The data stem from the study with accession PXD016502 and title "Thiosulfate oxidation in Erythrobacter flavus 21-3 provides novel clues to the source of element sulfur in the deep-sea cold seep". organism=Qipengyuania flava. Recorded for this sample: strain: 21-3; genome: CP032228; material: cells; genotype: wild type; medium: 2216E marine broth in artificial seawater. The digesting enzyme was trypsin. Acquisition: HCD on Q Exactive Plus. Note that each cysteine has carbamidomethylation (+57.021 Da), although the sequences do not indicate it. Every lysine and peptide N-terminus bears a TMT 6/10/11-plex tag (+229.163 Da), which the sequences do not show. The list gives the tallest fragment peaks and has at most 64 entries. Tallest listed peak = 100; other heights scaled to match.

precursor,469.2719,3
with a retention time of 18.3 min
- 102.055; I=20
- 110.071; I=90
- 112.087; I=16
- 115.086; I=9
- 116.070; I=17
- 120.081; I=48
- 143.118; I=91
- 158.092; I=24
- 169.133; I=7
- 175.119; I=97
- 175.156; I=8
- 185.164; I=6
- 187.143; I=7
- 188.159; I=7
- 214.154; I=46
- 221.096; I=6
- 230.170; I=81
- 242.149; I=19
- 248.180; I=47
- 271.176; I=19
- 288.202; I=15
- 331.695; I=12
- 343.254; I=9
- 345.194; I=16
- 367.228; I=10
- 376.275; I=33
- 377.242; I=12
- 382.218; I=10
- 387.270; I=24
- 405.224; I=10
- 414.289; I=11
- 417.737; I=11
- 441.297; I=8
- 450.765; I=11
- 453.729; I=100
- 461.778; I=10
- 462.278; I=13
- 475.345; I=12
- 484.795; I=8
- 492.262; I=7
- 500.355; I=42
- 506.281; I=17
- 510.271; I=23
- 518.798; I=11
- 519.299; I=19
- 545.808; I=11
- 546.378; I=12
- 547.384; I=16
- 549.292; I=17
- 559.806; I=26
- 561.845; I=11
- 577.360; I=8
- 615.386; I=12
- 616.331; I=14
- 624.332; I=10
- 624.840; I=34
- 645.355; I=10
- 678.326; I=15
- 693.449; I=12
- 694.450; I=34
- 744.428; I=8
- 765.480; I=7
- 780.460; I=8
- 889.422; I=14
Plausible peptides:
1. FEREDIVLR (prob. 99%)
Calculated monoisotopic mass: 1404.7928 Da | Precursor mass error: +0.8 ppm | Backbone bonds with an ion: 8 of 8 | Protein's organism: Qipengyuania flava | Peptide ends: one end was not made by the enzyme | Order not shown by the fragments: none
Peaks accounted for: Imm-E = 102.055 | Imm-R-NH3 = 112.087 | Imm-F = 120.081 | y1-NH3 = 158.092 | y1 = 175.119 | cleaved tag = 230.170 | y2-NH3 = 271.176 | y2 = 288.202 | b3++ = 331.695 | b1 = 377.242 | y3 = 387.270 | y7++ = 450.765 | b5++ = 453.729 | y4 = 500.355 | b2 = 506.281 | b6++ = 510.271 | b7++ = 559.806 | y5 = 615.386 | b3-NH3 = 645.355 | y6 = 744.428 | b5-NH3 = 889.422